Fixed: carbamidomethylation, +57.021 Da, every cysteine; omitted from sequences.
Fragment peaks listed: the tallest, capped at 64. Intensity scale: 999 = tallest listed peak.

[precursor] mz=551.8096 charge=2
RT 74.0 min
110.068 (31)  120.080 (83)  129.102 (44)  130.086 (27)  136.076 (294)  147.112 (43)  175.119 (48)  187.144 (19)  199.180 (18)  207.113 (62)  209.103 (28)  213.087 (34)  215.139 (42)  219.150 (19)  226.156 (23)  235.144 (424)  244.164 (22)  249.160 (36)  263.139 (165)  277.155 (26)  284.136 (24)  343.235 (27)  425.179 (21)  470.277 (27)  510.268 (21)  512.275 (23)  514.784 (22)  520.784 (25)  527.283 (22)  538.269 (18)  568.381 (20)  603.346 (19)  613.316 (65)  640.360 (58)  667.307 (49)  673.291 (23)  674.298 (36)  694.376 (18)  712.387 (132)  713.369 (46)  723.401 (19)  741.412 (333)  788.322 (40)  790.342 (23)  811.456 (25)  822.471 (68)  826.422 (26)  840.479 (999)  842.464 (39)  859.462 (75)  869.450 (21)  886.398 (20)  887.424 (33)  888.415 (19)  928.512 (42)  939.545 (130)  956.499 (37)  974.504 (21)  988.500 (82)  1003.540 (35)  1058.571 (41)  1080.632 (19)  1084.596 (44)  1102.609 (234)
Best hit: FITKEITTK plus a sodium ion in place of a proton (+21.982 Da), site not determined (0.40)
Neutral mass: 1101.605 Da
Fragment annotation: 120.080 immonium F, 129.102 y1-H2O, 130.086 y1-NH3, 147.112 y1, 613.316 y5, 723.401 y6-H2O, 741.412 y6, 842.464 y7, 928.512 a8, 956.499 b8, 1102.609 parent

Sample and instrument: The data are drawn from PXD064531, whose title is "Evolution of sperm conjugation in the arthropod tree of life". Digestion of the proteins employed trypsin. Spectra were acquired on Orbitrap Fusion Lumos.